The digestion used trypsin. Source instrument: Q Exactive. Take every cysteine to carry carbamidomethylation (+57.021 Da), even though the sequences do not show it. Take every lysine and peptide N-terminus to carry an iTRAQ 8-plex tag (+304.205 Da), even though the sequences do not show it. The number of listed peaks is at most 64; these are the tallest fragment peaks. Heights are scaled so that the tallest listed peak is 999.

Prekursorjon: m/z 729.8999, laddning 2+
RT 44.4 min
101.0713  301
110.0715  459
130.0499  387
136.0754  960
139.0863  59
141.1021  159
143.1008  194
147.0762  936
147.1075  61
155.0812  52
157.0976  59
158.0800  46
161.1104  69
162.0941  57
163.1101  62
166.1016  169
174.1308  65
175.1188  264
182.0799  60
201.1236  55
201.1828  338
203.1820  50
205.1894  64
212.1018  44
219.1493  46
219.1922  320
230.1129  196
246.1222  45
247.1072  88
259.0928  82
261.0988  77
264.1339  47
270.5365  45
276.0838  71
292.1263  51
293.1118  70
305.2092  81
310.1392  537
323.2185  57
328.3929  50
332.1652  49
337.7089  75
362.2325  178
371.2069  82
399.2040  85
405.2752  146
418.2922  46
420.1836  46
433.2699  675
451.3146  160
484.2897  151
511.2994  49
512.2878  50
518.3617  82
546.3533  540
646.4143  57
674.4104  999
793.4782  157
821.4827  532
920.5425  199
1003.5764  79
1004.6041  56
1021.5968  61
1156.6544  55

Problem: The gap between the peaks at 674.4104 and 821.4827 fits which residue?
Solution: The step is 147.0723; phenylalanine (F) has residue mass 147.0684 and matches it.

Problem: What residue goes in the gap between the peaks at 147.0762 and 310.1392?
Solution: Spacing 163.0630 -> tyrosine (Y), residue mass 163.0633.

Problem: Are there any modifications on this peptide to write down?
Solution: No modifications to list.

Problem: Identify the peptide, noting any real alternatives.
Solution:
  GAIQFVTQYQ | very strong, 99%

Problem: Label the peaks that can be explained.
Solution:
y1 147.08
y2 310.14
b1 362.23
b2 433.27
b3 546.35
b4 674.41
b5 821.48
b6 920.54
b7 1021.60
y1-NH3 130.05
y2-H2O 292.13
y2-NH3 293.11
y3-H2O 420.18
b7-H2O 1003.58
a2 405.28
a3 518.36
a4 646.41
VT internal 201.12
TQ-H2O internal 212.10
TQ internal 230.11
imm. Q 101.07
imm. Y 136.08
cleaved tag 305.21

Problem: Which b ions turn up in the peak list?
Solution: b1, b2, b3, b4, b5, b6 and b7.